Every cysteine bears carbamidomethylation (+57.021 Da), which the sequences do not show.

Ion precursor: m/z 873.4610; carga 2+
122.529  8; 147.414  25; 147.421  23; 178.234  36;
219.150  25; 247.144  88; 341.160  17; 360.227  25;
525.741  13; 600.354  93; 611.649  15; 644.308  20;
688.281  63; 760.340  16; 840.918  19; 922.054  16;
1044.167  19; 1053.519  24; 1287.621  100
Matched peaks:
ion	m/z
a2	219.150
b2	247.144
PGW internal	341.160
b3	360.227
y5	600.354
y11++	644.308
PHSHND internal	688.281
y9	1053.519
y11	1287.621
Candidates:
#1 VFIVPHSHNDPGWIK	0.90
Mods: none | Elemental formula: C83H120N22O20 | Precursor mass error: +1.4 ppm | Intensity explained: 71% | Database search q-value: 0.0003

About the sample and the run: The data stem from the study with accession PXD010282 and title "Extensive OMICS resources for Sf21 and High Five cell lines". Species in the dataset: Spodoptera frugiperda and Trichoplusia ni. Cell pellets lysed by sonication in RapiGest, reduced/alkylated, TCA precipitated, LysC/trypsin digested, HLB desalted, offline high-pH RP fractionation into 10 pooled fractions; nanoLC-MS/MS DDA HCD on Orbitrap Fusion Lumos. Sample conditions: strain: High Five; material: cells; extract: tryptic peptides, high pH reversed-phase prefractionated; method: MaxQuant Andromeda peak list, HCD FTMS. Enzyme: trypsin. These are deconvoluted peaks, so an ion of higher charge, the precursor included, can appear at its 1+ m/z.